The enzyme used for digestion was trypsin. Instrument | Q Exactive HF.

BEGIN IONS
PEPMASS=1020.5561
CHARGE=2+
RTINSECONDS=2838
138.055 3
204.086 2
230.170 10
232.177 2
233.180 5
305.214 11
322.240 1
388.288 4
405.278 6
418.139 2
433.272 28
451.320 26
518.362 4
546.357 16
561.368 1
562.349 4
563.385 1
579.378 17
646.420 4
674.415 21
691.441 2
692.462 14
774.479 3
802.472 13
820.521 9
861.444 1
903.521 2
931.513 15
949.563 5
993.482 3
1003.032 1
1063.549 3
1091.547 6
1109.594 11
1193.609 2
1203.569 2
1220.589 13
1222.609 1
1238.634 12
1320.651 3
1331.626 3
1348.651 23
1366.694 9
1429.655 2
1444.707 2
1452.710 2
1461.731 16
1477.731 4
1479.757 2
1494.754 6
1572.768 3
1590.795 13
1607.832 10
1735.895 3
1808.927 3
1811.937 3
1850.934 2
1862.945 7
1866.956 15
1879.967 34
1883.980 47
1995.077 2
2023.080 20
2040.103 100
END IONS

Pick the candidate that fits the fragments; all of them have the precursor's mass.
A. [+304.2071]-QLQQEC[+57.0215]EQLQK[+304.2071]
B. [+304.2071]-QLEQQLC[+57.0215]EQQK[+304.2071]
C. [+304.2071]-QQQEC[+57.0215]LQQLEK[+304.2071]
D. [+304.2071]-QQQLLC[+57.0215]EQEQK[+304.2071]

The answer is A. Looking at matched b and y ions, we get 19 for A, 9 for B, 6 for C and 8 for D.

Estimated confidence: 0.99
Assignments:
* 305.21 = tag ion
* 405.28 = a1
* 418.14 = int QEC[+57.0215]
* 433.27 = b1
* 451.32 = y1
* 518.36 = a2
* 546.36 = b2
* 561.37 = y2-H2O
* 562.35 = y2-NH3
* 579.38 = y2
* 646.42 = a3
* 674.42 = b3
* 692.46 = y3
* 774.48 = a4
* 802.47 = b4
* 820.52 = y4
* 903.52 = a5
* 931.51 = b5
* 949.56 = y5
* 1063.55 = a6
* 1091.55 = b6
* 1109.59 = y6
* 1203.57 = b7-NH3
* 1220.59 = b7
* 1238.63 = y7
* 1320.65 = a8
* 1331.63 = b8-NH3
* 1348.65 = b8
* 1366.69 = y8
* 1444.71 = b9-NH3
* 1461.73 = b9
* 1477.73 = y9-NH3
* 1494.75 = y9
* 1572.77 = b10-NH3
* 1607.83 = y10
* 2040.10 = precursor